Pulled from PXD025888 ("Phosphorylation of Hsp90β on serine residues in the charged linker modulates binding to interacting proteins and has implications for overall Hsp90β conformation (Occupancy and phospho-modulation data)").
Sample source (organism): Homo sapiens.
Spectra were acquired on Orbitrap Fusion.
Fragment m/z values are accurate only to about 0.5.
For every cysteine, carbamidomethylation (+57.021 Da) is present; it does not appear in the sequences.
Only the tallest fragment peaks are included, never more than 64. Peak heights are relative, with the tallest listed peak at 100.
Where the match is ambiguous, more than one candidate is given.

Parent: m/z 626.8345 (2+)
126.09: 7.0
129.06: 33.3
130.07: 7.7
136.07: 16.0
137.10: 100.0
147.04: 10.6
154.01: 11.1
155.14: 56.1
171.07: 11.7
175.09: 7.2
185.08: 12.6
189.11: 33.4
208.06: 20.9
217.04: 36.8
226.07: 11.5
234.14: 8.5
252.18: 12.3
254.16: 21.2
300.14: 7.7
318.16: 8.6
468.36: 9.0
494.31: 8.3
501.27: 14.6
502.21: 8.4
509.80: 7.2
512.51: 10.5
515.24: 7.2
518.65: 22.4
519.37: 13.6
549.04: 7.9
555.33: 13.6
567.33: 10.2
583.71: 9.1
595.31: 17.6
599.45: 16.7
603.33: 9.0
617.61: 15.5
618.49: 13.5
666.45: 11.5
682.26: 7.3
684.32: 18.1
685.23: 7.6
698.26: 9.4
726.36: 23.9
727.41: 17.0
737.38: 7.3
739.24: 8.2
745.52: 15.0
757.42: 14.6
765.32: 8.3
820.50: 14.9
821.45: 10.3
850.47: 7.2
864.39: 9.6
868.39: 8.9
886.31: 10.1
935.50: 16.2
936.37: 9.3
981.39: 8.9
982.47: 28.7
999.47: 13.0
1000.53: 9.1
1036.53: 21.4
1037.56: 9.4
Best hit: SETDK[Label:13C(6)15N(2)]ETSLVK[Label:13C(6)15N(2)]
Reliability: firm
PTMs: a heavy SILAC label on K5 and a heavy SILAC label on K11 | Molecular formula: C39[13C]12H89N9[15N]4O22 | Calculated monoisotopic mass: 1251.6529 Da | Intensity explained: 49% | Organism: Homo sapiens | Residues whose order the peaks leave open: S1-E2, T7-S8
Assignments:
- 155.14: y1+
- 254.16: y2+
- 555.33: y5+
- 684.32: y6+
- 820.50: y7+
- 935.50: y8+
- 468.36: y8++
- 1036.53: y9+
- 217.04: b2+
- 318.16: b3+
- 698.26: b6+
- 886.31: b8+
- 999.47: b9+
- 137.10: y1-H2O+
- 509.80: y9-H2O++
- 300.14: b3-H2O+
- 868.39: b8-H2O+
- 981.39: b9-H2O+
- 982.47: b9-NH3+
- 189.11: a2+
- 685.23: y6+ M+1
- 936.37: y8+ M+1
- 1000.53: b9+ M+1
- 1037.56: y9+ M+1